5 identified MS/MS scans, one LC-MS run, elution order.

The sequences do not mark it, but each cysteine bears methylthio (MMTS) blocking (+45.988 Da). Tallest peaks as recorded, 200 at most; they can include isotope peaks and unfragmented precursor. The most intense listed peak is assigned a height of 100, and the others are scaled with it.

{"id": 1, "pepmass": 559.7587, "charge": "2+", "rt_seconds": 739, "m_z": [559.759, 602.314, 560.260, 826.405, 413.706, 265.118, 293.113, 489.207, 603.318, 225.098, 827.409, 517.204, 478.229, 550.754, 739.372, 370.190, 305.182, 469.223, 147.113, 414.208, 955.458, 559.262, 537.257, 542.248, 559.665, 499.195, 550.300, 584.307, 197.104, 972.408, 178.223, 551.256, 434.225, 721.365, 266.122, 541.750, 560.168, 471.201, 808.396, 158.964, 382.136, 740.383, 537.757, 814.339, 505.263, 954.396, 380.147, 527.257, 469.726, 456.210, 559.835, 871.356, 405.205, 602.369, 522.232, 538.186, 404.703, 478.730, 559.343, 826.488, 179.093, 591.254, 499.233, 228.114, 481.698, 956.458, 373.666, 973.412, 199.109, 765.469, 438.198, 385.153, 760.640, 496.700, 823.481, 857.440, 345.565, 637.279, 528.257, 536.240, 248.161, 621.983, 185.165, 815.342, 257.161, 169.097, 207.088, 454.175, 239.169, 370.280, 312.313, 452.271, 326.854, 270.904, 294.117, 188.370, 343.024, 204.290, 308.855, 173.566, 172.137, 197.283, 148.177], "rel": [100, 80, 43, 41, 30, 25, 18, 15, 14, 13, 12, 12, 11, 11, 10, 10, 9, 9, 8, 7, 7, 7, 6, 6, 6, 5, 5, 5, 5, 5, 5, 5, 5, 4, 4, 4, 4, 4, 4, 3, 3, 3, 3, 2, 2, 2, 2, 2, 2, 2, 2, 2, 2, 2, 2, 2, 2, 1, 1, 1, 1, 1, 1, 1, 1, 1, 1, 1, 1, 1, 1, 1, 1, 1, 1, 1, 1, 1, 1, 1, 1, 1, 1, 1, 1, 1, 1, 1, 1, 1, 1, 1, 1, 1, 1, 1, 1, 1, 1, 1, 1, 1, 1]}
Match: YESHPAEGTK (99%)
Fragment assignments: [(147.113, "y(1)"), (169.097, "int PA"), (197.104, "int SH-CO"), (207.088, "int SH-H2O"), (225.098, "int SH"), (248.161, "y(2)"), (265.118, "a(2)"), (266.122, "a(2) isotope"), (293.113, "b(2)"), (294.117, "b(2) isotope"), (305.182, "y(3)"), (370.190, "y(7)^2"), (380.147, "b(3)"), (404.703, "y(8)-H2O^2"), (413.706, "y(8)^2"), (414.208, "y(8)^2 isotope"), (434.225, "y(4)"), (456.210, "int PAEGT"), (469.223, "y(9)-H2O^2"), (469.726, "y(9)-H2O^2 isotope"), (478.229, "y(9)^2"), (478.730, "y(9)^2 isotope"), (489.207, "a(4)"), (499.195, "b(4)-H2O"), (505.263, "y(5)"), (517.204, "b(4)"), (550.754, "p-H2O^2"), (551.256, "p-H2O^2 isotope"), (559.759, "p^2"), (560.260, "p^2 isotope"), (584.307, "y(6)-H2O"), (602.314, "y(6)"), (603.318, "y(6) isotope"), (721.365, "y(7)-H2O"), (739.372, "y(7)"), (808.396, "y(8)-H2O"), (814.339, "b(7)"), (815.342, "b(7) isotope"), (826.405, "y(8)"), (827.409, "y(8) isotope"), (871.356, "b(8)"), (954.396, "b(9)-H2O"), (972.408, "b(9)"), (973.412, "b(9) isotope")]

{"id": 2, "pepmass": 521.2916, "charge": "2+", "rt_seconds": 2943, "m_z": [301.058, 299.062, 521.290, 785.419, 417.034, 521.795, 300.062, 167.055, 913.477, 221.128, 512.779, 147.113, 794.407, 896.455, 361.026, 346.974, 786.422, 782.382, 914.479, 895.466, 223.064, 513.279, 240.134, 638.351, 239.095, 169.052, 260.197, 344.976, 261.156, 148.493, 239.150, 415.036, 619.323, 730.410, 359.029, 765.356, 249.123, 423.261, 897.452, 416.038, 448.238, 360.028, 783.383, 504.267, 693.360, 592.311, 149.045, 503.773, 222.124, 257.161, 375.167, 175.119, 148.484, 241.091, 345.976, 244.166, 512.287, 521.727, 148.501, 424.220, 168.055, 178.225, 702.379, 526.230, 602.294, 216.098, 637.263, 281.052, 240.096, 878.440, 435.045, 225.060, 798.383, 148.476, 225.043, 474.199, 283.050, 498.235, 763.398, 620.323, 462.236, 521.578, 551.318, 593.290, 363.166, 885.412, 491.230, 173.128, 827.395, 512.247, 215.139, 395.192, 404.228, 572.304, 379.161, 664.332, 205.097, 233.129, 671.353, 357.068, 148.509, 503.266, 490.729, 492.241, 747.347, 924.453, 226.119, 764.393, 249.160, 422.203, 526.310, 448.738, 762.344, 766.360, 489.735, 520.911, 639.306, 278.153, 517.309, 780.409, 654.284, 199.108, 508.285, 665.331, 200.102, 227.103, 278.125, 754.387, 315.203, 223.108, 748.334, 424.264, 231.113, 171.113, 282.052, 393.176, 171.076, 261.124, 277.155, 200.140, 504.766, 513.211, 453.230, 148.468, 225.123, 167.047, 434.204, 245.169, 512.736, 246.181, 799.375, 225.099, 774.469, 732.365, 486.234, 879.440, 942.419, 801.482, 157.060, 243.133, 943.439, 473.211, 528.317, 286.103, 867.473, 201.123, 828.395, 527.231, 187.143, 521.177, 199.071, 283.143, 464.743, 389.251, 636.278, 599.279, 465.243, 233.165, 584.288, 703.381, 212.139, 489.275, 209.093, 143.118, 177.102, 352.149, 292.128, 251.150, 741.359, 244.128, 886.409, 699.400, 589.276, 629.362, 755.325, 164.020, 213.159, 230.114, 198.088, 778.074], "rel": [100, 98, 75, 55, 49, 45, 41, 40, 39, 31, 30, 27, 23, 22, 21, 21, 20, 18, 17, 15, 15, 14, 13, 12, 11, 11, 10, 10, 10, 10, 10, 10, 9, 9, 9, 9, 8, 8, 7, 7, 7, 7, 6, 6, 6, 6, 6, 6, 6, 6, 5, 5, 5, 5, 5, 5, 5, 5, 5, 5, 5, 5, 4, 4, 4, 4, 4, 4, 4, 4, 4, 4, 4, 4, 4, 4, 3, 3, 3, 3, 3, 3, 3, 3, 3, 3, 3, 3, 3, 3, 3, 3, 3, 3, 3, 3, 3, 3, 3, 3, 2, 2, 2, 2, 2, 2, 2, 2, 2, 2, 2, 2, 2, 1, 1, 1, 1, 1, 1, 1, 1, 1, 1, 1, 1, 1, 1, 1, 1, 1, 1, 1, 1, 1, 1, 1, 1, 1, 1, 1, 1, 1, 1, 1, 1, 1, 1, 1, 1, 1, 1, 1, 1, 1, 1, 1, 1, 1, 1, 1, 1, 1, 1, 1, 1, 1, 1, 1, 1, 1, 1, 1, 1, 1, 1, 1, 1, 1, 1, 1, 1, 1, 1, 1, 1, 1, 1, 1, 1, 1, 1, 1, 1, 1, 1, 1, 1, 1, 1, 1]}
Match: KQFSQYIK (99%)
Fragment assignments: [(147.113, "y(1)"), (239.150, "b(2)-H2O"), (240.134, "b(2)-NH3"), (257.161, "b(2)"), (260.197, "y(2)"), (363.166, "int QFS"), (379.161, "int SQY"), (404.228, "b(3)"), (423.261, "y(3)"), (424.264, "y(3) isotope"), (448.238, "b(7)^2"), (448.738, "b(7)^2 isotope"), (492.241, "int SQYI"), (512.287, "p-H2O^2"), (512.779, "p-NH3^2"), (513.279, "p-NH3^2 isotope"), (521.290, "p^2"), (521.795, "p^2 isotope"), (526.230, "int FSQY"), (527.231, "int FSQY isotope"), (551.318, "y(4)"), (602.294, "b(5)-NH3"), (619.323, "b(5)"), (620.323, "b(5) isotope"), (638.351, "y(5)"), (754.387, "a(6)"), (765.356, "b(6)-NH3"), (766.360, "b(6)-NH3 isotope"), (782.382, "b(6)"), (783.383, "b(6) isotope"), (785.419, "y(6)"), (786.422, "y(6) isotope"), (867.473, "a(7)"), (878.440, "b(7)-NH3"), (879.440, "b(7)-NH3 isotope"), (895.466, "b(7)"), (896.455, "y(7)-NH3"), (897.452, "y(7)-NH3 isotope"), (913.477, "y(7)"), (914.479, "y(7) isotope")]

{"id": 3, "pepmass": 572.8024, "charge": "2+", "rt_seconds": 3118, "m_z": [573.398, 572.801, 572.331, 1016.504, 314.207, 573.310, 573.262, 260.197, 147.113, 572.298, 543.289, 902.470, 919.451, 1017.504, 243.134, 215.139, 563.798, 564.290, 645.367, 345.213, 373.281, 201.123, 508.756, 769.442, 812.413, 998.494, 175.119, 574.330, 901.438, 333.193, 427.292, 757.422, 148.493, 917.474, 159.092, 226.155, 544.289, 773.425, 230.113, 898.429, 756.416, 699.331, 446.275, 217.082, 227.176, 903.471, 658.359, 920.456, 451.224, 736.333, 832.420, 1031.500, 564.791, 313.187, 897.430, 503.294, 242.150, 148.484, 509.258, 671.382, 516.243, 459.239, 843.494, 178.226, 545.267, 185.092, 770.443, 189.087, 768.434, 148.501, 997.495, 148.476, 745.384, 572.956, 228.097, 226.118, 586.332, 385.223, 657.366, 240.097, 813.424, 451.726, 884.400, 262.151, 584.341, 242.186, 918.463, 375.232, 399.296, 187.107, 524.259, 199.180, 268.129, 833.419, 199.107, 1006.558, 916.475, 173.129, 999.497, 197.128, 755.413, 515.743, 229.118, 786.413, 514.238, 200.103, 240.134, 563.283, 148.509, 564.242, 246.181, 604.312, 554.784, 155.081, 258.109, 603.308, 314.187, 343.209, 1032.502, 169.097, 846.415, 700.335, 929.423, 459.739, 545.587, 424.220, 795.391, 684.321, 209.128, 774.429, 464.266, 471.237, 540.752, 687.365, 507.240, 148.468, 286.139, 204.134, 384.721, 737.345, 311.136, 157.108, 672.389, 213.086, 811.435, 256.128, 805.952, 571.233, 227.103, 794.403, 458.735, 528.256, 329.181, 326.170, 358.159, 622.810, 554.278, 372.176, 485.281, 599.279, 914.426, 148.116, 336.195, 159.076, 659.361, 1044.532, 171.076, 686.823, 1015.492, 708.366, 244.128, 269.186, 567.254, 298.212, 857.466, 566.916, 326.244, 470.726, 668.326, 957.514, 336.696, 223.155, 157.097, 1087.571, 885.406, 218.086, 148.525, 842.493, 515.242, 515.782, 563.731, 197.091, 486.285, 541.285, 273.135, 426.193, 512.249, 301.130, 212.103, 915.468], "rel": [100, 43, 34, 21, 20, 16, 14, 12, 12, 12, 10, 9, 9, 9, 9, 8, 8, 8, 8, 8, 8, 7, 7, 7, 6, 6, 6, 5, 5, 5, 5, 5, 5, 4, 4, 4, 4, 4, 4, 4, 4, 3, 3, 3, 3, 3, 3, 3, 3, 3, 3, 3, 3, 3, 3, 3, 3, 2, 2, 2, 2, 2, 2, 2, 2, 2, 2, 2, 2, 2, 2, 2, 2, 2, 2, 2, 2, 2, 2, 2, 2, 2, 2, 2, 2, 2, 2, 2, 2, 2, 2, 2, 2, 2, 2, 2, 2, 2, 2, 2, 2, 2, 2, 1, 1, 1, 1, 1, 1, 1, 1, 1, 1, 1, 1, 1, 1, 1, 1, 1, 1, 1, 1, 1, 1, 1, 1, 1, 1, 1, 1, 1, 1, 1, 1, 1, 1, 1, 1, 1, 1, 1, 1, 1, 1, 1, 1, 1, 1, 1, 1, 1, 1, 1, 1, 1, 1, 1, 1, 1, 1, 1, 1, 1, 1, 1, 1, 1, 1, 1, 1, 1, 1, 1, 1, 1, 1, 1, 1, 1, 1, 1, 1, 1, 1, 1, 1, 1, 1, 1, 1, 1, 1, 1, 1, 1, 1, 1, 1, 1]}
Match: KPSSSPDLWK (99%)
Fragment assignments: [(147.113, "y(1)"), (148.116, "y(1) isotope"), (159.092, "immonium W"), (209.128, "b(2)-NH3"), (226.155, "b(2)"), (244.128, "b(5)^2"), (313.187, "b(3)"), (314.187, "b(3) isotope"), (326.170, "int PDL"), (333.193, "y(2)"), (446.275, "y(3)"), (451.224, "y(8)-H2O^2"), (451.726, "y(8)-H2O^2 isotope"), (508.756, "y(9)^2"), (509.258, "y(9)^2 isotope"), (512.249, "int PDLW"), (543.289, "y(4)-H2O"), (544.289, "y(4)-H2O isotope"), (563.798, "p-H2O^2"), (564.290, "p-NH3^2"), (564.791, "p-NH3^2 isotope"), (571.233, "int PSSSPD"), (572.801, "p^2"), (658.359, "y(5)"), (659.361, "y(5) isotope"), (699.331, "b(7)"), (700.335, "b(7) isotope"), (745.384, "y(6)"), (794.403, "b(8)-H2O"), (795.391, "b(8)-NH3"), (812.413, "b(8)"), (832.420, "y(7)"), (833.419, "y(7) isotope"), (901.438, "y(8)-H2O"), (919.451, "y(8)"), (920.456, "y(8) isotope"), (998.494, "b(9)"), (999.497, "b(9) isotope"), (1016.504, "y(9)"), (1017.504, "y(9) isotope")]

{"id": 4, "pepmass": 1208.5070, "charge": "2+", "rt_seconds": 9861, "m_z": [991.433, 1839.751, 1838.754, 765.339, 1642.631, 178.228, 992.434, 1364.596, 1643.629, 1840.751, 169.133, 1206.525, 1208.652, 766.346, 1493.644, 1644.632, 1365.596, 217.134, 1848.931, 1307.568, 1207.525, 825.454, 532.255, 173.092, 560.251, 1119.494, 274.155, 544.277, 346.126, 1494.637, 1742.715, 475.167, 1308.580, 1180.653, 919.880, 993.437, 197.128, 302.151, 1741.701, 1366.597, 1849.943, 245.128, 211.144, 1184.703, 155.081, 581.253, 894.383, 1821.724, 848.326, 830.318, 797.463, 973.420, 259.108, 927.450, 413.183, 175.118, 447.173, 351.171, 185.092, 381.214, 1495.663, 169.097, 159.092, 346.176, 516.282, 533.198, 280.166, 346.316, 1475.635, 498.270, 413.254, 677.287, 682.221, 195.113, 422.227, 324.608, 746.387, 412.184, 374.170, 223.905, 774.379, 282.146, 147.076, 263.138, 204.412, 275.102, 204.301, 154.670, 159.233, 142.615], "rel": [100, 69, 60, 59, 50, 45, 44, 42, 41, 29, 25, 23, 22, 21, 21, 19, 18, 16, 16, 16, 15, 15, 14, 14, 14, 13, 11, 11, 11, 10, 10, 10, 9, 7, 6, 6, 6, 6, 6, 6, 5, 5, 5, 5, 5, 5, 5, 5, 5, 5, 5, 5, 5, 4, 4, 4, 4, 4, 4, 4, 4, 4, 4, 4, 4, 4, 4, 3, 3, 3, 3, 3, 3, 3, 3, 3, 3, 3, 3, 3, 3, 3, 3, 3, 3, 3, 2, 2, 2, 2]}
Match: EFGPFPVCEGTSQPEPSCSAVR (99%)
Fragment assignments: [(155.081, "int GP"), (169.133, "int PV-CO"), (175.118, "y(1)"), (185.092, "int PS"), (197.128, "int PV"), (217.134, "int PF-CO"), (245.128, "int PF"), (259.108, "b(2)-H2O"), (302.151, "int FGP"), (346.126, "int PVC"), (374.170, "int GTSQ"), (413.183, "b(4)-H2O"), (475.167, "int PVCE"), (560.251, "b(5)-H2O"), (581.253, "y(5)"), (746.387, "a(7)"), (765.339, "y(7)"), (766.346, "y(7) isotope"), (774.379, "b(7)"), (894.383, "y(8)"), (919.880, "y(17)^2"), (973.420, "y(9)-H2O"), (991.433, "y(9)"), (992.434, "y(9) isotope"), (993.437, "y(9) 2nd isotope"), (1119.494, "y(10)"), (1206.525, "y(11)"), (1207.525, "y(11) isotope"), (1307.568, "y(12)"), (1308.580, "y(12) isotope"), (1364.596, "y(13)"), (1365.596, "y(13) isotope"), (1366.597, "y(13) 2nd isotope"), (1475.635, "y(14)-H2O"), (1493.644, "y(14)"), (1494.637, "y(14) isotope"), (1642.631, "y(15)"), (1643.629, "y(15) isotope"), (1644.632, "y(15) 2nd isotope"), (1741.701, "y(16)"), (1742.715, "y(16) isotope"), (1821.724, "y(17)-NH3"), (1838.754, "y(17)"), (1839.751, "y(17) isotope"), (1840.751, "y(17) 2nd isotope")]

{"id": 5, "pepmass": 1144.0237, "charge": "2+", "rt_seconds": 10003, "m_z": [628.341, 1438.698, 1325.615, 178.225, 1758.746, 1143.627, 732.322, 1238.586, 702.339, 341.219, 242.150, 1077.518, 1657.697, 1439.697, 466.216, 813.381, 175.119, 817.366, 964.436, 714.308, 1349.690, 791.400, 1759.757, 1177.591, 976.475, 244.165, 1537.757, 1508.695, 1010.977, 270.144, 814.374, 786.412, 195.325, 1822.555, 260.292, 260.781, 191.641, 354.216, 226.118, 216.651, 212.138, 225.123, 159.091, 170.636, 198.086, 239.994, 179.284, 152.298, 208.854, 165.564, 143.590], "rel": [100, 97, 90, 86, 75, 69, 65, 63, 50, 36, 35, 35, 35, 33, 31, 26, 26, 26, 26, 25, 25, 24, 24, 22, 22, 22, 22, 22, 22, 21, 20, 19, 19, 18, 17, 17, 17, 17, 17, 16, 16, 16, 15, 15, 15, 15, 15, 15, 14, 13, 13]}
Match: LQSSLTCNSMVLFDHVGCLK (90%)
Fragment assignments: [(225.123, "b(2)-NH3"), (242.150, "b(2)"), (466.216, "y(4)"), (702.339, "y(6)"), (817.366, "y(7)"), (964.436, "y(8)"), (1077.518, "y(9)"), (1508.695, "y(13)"), (1657.697, "y(14)"), (1758.746, "y(15)"), (1759.757, "y(15) isotope")]

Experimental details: The sample was prepared from Mus musculus. Experimental condition: strain: TSGFP trophoblast stem cell line; material: trophoblast stem cells; genotype: Tbl1x-3xFlag overexpression; treatment: PD0325901; dose: 3 µM; extract: anti-FLAG co-immunoprecipitation of nuclear extract, on-bead digest; method: Orbitrap Fusion Lumos. The peptides result from digestion with trypsin. Fragmented using HCD.